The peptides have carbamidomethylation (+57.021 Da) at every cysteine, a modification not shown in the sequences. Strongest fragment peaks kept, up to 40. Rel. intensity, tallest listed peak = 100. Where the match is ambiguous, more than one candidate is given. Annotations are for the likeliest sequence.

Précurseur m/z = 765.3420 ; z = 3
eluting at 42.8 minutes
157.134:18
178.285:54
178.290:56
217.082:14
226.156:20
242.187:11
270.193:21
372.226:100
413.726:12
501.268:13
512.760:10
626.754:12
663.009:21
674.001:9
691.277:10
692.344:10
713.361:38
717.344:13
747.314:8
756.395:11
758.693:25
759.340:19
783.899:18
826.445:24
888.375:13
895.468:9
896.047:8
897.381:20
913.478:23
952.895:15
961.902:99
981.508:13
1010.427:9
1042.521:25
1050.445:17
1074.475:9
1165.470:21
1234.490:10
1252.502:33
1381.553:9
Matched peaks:
internal-SE	217.08
internal-PK	226.16
b2+	270.19
y3+	372.23
b8++	413.73
y4+	501.27
b10-H2O++	512.76
y10++	626.75
y11++	691.28
b7+	713.36
y6+	717.34
prec-H2O+++	759.34
b8+	826.45
b16-H2O++	888.38
b9-H2O+	895.47
b16++	897.38
b9+	913.48
b17-H2O++	952.90
b17++	961.90
b18++	1010.43
b10+	1042.52
y8+	1050.45
b19++	1074.48
y9+	1165.47
y10-H2O+	1234.49
y10+	1252.50
y11+	1381.55
Likeliest peptide: RIPSSGDLSESDDW(+31.99)SEEPKQ
Probability correct: 0.90
Chemical formula: C94H144N26O41
Error: +2.6 ppm
Intensity explained: 70%
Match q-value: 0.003
Organism: Escherichia coli
Measured neutral mass: 2293.004 Da

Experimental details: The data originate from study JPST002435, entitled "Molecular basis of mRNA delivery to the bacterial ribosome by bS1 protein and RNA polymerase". Sampled organism(s): Escherichia coli. Experimental condition: fraction: peptide SEC fraction 9. The protease used was trypsin. Tandem mass spectra were obtained on Orbitrap Fusion Lumos by means of HCD fragmentation.